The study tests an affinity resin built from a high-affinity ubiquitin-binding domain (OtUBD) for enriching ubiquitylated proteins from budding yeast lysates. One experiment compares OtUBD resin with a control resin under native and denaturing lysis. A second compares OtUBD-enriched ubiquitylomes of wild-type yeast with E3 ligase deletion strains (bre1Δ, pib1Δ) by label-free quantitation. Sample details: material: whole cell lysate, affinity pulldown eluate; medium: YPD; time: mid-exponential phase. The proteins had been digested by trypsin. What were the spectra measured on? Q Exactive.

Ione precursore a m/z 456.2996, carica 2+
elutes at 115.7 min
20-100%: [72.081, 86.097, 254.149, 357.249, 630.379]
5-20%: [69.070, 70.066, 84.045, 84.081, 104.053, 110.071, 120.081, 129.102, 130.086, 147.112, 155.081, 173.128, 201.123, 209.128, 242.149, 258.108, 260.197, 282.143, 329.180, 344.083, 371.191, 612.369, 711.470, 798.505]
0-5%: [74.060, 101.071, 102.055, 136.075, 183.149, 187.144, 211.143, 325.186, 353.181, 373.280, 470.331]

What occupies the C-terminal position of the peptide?
Lysine (K)

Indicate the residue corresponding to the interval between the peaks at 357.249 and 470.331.
Spacing 113.082 -> leucine or isoleucine (L/I), residue mass 113.084.

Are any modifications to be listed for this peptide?
No modifications to list.

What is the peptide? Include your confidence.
{"ISLQIPIK": 0.99}

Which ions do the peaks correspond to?
immonium P at 70.066, immonium Q-17 at 84.045, immonium K-17 at 84.081, immonium L/I at 86.097, immonium Q at 101.071, y1-18 at 129.102, y1-17 at 130.086, y1 at 147.112, a2 at 173.128, internal IP-28 at 183.149, b2 at 201.123, internal IP at 211.143, internal LQ at 242.149, y2 at 260.197, internal SLQ at 329.180, y3 at 357.249, y4 at 470.331, y6 at 711.470, y7 at 798.505